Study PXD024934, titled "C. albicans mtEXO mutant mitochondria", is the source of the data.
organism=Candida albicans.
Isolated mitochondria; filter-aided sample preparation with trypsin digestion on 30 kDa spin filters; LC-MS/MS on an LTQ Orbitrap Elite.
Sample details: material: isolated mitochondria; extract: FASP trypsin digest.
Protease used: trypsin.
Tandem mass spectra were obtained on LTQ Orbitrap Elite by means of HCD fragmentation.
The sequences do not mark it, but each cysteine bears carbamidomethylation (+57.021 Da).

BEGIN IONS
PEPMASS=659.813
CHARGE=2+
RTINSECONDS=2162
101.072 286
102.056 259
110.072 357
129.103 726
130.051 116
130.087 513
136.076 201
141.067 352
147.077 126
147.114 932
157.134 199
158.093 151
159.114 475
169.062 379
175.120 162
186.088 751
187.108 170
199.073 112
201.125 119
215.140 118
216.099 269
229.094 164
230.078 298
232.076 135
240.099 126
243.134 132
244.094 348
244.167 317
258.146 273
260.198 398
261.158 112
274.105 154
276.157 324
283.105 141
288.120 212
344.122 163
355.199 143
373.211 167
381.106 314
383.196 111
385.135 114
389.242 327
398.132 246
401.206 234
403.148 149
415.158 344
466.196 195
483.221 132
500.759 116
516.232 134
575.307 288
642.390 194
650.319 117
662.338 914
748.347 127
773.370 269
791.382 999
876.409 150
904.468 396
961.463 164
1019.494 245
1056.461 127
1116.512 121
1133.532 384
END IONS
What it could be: {"ANNDIESGEIEK": "almost certain, 99%"}
Molecular formula: C53H87N15O24 | Calculated mass: 1317.6048 Da | Cleavages seen: 9 of 11 | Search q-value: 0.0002 | Observed mass: 1317.611 Da
Explained peaks: {"immonium E": 102.056, "y1-H2O": 129.103, "y1-NH3": 130.087, "y1": 147.114, "a2": 158.093, "b2-NH3": 169.062, "b2": 186.088, "internal IE-CO": 215.140, "internal NN": 229.094, "internal ND": 230.078, "internal IE": 243.134, "y2-H2O": 258.146, "internal ESG": 274.105, "y2": 276.157, "b3-NH3": 283.105, "internal NND": 344.122, "y3": 389.242, "b4-NH3": 398.132, "internal ESGE": 403.148, "b4": 415.158, "y5": 575.307, "y6": 662.338, "y7-H2O": 773.370, "y7": 791.382, "y8": 904.468, "y9": 1019.494, "y10-NH3": 1116.512, "y10": 1133.532}